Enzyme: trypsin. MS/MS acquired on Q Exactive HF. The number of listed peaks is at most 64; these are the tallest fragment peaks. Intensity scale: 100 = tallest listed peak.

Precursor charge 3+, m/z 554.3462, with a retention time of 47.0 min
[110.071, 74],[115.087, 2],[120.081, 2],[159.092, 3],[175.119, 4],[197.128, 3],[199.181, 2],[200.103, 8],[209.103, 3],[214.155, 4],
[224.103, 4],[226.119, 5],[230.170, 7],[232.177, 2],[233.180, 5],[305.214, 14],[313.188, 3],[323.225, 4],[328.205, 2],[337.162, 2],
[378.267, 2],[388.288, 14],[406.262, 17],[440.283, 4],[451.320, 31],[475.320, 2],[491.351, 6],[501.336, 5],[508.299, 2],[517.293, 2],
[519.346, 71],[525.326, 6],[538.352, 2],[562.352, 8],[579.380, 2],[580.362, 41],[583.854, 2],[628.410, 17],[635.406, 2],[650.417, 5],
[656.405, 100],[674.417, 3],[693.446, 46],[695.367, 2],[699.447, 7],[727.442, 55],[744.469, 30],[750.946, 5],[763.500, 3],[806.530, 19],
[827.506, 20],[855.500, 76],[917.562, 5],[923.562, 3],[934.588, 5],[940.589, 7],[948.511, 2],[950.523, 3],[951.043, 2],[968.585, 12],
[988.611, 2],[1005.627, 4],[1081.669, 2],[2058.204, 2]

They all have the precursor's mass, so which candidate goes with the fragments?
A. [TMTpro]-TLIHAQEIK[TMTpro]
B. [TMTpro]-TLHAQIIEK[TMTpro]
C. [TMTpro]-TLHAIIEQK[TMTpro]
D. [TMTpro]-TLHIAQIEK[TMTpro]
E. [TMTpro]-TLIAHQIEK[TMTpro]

It is B, [TMTpro]-TLHAQIIEK[TMTpro].

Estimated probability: 99%
Marked peaks:
- y1+, 451.320
- y2+, 580.362
- y3+, 693.446
- y4+, 806.530
- y5+, 934.588
- y6+, 1005.627
- b1+, 406.262
- b2+, 519.346
- b3+, 656.405
- b4+, 727.442
- b5+, 855.500
- b6+, 968.585
- b7+, 1081.669
- y2-H2O+, 562.352
- y5-NH3+, 917.562
- b2-H2O+, 501.336
- a1+, 378.267
- a2+, 491.351
- a3+, 628.410
- a4+, 699.447
- a5+, 827.506
- a6+, 940.589
- AQ internal, 200.103
- HA internal, 209.103
- AQI internal, 313.188
- HAQ internal, 337.162
- imm(H), 110.071
- intact tag, 305.214